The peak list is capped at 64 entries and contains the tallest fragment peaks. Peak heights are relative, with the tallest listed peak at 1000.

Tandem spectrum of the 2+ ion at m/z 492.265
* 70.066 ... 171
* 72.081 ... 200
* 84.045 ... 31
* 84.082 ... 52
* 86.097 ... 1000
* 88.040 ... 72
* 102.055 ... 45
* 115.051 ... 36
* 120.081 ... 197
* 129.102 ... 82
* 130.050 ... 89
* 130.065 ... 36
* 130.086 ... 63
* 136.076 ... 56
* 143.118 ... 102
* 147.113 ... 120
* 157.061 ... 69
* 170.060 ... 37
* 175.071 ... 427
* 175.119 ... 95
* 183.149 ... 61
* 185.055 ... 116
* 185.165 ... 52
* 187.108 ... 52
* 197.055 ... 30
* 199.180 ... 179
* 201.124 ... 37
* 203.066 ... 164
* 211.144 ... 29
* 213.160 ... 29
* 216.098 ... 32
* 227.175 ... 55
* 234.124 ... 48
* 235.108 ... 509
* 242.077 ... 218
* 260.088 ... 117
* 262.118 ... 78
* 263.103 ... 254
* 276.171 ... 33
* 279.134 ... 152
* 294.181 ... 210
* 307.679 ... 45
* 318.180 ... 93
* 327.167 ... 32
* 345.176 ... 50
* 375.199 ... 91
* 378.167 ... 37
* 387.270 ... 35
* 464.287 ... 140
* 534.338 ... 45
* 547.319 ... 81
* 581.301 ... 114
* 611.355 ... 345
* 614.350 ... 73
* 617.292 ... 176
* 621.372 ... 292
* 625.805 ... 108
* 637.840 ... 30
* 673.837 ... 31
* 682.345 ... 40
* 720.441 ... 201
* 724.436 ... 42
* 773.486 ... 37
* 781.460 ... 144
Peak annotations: 84.08 = imm(K-NH3); 86.10 = imm(L/I); 88.04 = a1; 120.08 = imm(F); 129.10 = y1-H2O; 130.09 = y1-NH3; 147.11 = y1; 175.07 = a2; 185.06 = b2-H2O; 203.07 = b2; 242.08 = b3-H2O; 260.09 = b3; 276.17 = y2-H2O; 294.18 = y2; 318.18 = internal-GIF; 464.29 = y4; 611.36 = y5; 724.44 = y6; 781.46 = y7
Assignment: DSGIFGIFK (50%); or DSGLFGIFK (50%)
Leucine and isoleucine cannot be told apart here.
Observed mass: 982.515 Da

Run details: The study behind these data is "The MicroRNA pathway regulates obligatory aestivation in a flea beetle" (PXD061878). Sample organism: Psylliodes chrysocephalus. Experimental condition: material: whole body, adult females (pool of 4). Enzyme used for proteolysis: trypsin. How were the spectra acquired? On Q Exactive, using HCD.